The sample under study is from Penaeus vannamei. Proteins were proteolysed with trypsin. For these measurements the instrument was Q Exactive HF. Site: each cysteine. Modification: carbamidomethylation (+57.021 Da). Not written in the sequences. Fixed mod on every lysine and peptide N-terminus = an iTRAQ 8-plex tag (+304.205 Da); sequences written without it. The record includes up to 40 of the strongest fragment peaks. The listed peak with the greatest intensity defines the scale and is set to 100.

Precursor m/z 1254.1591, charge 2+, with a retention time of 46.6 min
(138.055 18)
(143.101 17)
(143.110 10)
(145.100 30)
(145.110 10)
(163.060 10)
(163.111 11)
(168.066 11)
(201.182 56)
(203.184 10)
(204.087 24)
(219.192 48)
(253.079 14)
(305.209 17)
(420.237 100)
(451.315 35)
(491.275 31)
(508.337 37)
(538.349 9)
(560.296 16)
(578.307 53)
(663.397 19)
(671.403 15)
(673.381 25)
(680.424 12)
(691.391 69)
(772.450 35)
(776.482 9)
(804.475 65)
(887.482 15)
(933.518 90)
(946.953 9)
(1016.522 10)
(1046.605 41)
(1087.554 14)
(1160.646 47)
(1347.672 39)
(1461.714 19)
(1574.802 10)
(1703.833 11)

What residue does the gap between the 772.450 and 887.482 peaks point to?
A gap of 115.032 fits aspartate (D), residue mass 115.027.

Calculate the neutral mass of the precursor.
From (m/z − 1.00728) × 2 we get 2506.304 Da.

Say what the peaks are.
420.237 [b1]; 933.518 [b6]; 691.391 [b4]; 804.475 [b5]; 578.307 [b3]; 1160.646 [b8]; 1046.605 [b7]; 1347.672 [y9]; 508.337 [y2]; 451.315 [y1]; 772.450 [y4]; 491.275 [b2]; 673.381 [b4-H2O]; 1461.714 [y10]; 663.397 [a4]; 560.296 [b3-H2O]; 887.482 [y5]; 671.403 [y3]; 1087.554 [y7]; 1703.833 [y12]; 1016.522 [y6]; 1574.802 [y11]; 776.482 [a5]

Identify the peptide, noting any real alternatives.
DASLIEINPYAEDTYGK
Match confidence: 0.99
Competing matches: n/a